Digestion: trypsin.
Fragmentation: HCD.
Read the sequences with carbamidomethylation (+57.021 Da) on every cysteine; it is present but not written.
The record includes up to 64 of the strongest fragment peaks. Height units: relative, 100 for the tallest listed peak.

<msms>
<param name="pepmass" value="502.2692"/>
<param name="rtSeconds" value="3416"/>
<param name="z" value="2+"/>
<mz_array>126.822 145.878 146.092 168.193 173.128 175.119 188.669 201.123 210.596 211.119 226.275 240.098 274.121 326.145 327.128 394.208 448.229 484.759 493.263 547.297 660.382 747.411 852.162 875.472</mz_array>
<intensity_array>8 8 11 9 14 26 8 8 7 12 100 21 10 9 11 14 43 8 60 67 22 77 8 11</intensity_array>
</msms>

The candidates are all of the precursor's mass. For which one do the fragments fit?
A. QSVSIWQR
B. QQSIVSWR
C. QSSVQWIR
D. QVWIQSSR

B, i.e. QQSIVSWR. Matched b and y fragment ions: 2 for A, 6 for B, 2 for C and 2 for D.

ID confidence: high
Annotated peaks:
y1: 175.119
y3: 448.229
y4: 547.297
y5: 660.382
y6: 747.411
y7: 875.472
b2-NH3: 240.098
b3-H2O: 326.145
b3-NH3: 327.128
precursor-H2O++: 493.263
SI-CO internal: 173.128
SI internal: 201.123
SW internal: 274.121